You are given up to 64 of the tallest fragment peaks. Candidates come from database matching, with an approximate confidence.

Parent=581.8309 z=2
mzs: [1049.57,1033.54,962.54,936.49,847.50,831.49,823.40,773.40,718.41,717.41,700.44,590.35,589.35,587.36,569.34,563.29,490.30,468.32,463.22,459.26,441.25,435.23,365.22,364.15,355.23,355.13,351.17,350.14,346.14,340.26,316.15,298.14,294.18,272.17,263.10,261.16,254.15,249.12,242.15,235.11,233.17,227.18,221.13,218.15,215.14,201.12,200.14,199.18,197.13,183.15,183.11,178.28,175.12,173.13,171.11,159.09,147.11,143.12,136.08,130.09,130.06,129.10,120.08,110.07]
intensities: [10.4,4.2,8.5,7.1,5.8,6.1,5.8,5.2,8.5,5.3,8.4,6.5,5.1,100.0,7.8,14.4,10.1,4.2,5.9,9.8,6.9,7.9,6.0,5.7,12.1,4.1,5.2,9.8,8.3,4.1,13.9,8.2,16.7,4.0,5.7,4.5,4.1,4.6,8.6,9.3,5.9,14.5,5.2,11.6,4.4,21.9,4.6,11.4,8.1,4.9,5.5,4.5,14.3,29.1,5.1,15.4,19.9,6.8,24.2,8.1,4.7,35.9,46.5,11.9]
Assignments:
m/z 120.08: Imm-F
m/z 129.10: y1-H2O
m/z 130.09: y1-NH3
m/z 147.11: y1
m/z 173.13: a2
m/z 183.11: b2-H2O
m/z 197.13: internal PV
m/z 201.12: b2
m/z 233.17: internal FI-CO
m/z 235.11: internal DF-CO
m/z 261.16: internal FI
m/z 263.10: internal DF
m/z 294.18: y2
m/z 298.14: b3-H2O
m/z 316.15: b3
m/z 350.14: internal SDF
m/z 435.23: a4
m/z 441.25: internal PPVF
m/z 463.22: b4
m/z 490.30: y4
m/z 587.36: y5
m/z 700.44: y6
m/z 847.50: y7
m/z 962.54: y8
m/z 1049.57: y9
Peptide: LSDFIPPVFK [99%]
Molecular formula: C58H87N11O14
Theoretical neutral mass: 1161.6434 Da
Backbone bonds with an ion: 8 of 9
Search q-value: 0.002
Neutral mass: 1161.647 Da
Residues the ladder does not order: P7-V8

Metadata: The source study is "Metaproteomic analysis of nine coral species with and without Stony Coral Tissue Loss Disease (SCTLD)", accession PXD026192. Experimental condition: organism: Pseudodiploria strigosa; material: coral nubbin (tissue with skeleton). The digest was prepared with trypsin. Instrument | Orbitrap Fusion Lumos.